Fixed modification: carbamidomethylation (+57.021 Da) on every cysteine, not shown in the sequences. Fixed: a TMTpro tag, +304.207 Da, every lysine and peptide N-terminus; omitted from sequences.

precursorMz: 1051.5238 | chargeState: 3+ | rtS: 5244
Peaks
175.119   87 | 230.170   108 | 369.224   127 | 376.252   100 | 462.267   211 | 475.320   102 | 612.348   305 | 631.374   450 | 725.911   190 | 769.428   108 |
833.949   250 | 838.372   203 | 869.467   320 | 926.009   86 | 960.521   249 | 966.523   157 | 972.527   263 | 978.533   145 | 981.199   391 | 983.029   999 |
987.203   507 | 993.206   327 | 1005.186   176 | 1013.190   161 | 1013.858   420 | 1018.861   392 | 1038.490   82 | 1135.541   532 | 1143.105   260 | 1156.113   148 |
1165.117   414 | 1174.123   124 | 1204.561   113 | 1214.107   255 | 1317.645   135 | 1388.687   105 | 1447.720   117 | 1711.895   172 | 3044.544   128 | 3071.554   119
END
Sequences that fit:
1. NKQEDLNSEALS[Phospho]PSITCDLSSR, firm, 99%
Modifications: phosphorylation on S12
Chemical formula: C115[13C]14H217N32[15N]4O50PS
Precursor mass error: +4.5 ppm
Matched intensity: 35%
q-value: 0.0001
Protein: Activating transcription factor 7-interacting protein 1 (Atf7ip, Q7TT18)
Residues the ladder does not order: N1-D5, L6-N7, S14-I15, T16-D18, L19-S21
Annotation:
175.119	y1
462.267	y4
838.372	y7
1038.490	y9
1135.541	y10
612.348	b5++
725.911	b7++
769.428	b8++
833.949	b9++
869.467	b10++
926.009	b11++
1204.561	y11-H3PO4
1317.645	y12-H3PO4
1388.687	y13-H3PO4
960.521	b12-H3PO4++
1018.861	p-H3PO4+++

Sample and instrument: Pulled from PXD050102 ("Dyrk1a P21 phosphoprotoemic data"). Sample from Mus musculus. Whole brains snap-frozen, trypsin-digested, fractionated by solid-phase extraction; phosphopeptides enriched by site-specific antibody immunoaffinity (protein A beads); LC-MS/MS on Orbitrap Fusion. Recorded for this sample: material: whole brain; time: postnatal day 21; extract: phosphopeptide immunoaffinity enrichment. Proteins were proteolysed with trypsin. These are HCD spectra acquired on Orbitrap Fusion.